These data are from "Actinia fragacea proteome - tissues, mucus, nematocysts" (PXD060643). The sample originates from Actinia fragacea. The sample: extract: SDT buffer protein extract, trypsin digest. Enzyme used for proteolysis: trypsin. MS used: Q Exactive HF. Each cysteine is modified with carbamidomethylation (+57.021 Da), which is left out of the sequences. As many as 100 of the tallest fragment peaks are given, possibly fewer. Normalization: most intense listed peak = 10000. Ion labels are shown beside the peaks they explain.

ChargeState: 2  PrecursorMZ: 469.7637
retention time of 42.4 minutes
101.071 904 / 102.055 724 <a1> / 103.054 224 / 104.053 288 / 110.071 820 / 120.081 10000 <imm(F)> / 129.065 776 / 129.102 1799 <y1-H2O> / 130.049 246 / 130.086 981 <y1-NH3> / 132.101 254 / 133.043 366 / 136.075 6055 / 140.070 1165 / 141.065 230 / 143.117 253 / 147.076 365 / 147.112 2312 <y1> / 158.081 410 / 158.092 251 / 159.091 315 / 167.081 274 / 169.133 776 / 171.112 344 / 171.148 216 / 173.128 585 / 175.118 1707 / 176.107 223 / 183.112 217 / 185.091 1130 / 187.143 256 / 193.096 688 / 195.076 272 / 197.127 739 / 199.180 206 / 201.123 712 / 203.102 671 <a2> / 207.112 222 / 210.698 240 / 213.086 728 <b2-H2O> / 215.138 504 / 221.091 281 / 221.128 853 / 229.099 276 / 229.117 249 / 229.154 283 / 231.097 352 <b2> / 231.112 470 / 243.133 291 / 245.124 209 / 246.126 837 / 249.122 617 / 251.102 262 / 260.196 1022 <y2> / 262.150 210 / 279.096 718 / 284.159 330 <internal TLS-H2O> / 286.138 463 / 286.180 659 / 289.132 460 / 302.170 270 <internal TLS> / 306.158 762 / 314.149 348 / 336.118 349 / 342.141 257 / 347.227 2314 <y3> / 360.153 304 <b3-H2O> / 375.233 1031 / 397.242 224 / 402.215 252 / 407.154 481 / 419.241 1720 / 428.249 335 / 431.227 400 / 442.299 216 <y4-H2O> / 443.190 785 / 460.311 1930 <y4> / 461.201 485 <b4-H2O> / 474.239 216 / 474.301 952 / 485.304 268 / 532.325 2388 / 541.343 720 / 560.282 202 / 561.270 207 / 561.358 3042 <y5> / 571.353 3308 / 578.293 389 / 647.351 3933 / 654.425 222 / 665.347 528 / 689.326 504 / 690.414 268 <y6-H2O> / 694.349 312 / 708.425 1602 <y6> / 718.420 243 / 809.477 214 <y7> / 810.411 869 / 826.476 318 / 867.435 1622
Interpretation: ETFTLSIK
Assignment confidence: 99%
Alternatives: nothing close
PTMs: none | Elemental formula: C43H71N9O14 | Explained intensity: 36% | Bonds covered: 7 of 7 | Order not fixed by the main ion series: none